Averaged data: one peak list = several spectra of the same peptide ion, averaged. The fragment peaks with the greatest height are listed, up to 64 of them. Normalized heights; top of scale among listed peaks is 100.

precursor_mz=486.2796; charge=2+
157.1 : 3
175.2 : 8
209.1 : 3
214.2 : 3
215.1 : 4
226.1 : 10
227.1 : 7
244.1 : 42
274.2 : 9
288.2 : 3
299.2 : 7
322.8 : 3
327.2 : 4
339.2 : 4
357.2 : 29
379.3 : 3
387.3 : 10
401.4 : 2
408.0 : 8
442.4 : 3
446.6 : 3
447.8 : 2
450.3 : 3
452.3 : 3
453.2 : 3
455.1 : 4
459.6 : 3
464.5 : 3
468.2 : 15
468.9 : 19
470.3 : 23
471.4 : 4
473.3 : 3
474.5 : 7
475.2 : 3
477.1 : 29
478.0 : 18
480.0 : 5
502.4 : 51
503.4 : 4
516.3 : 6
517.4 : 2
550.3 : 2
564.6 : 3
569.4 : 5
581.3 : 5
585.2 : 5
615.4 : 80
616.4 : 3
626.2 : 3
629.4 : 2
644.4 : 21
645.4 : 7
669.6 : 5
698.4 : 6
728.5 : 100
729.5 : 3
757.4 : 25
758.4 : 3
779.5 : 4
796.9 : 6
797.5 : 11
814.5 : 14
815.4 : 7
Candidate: DQLLDLVR
How sure: 0.99
Formula: C42H74N12O14 | Calculated monoisotopic mass: 970.5447 Da | Matched intensity: 63% | Backbone bonds with an ion: 6 of 7 | Source protein: Stress response protein ish1 (ish1, Q9Y7X6) | Residues: 484-491 | Order taken from the database: D1-Q2
Assignments:
ion	m/z
y1	175.2
y2	274.2
y3	387.3
y4	502.4
y5	615.4
y6	728.5
b2	244.1
b3	357.2
b4	470.3
b6	698.4
b7	797.5
y1-18	157.1
b2-18	226.1
b3-18	339.2
b4-18	452.3
b7-18	779.5
precursor-18(2+)	477.1
b4 M+1	471.4
y4 M+1	503.4
y5 M+1	616.4
y6 M+1	729.5

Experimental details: The biological material was derived from Schizosaccharomyces pombe. The method of fragmentation was CID. Fragment tolerance: 0.5 m/z.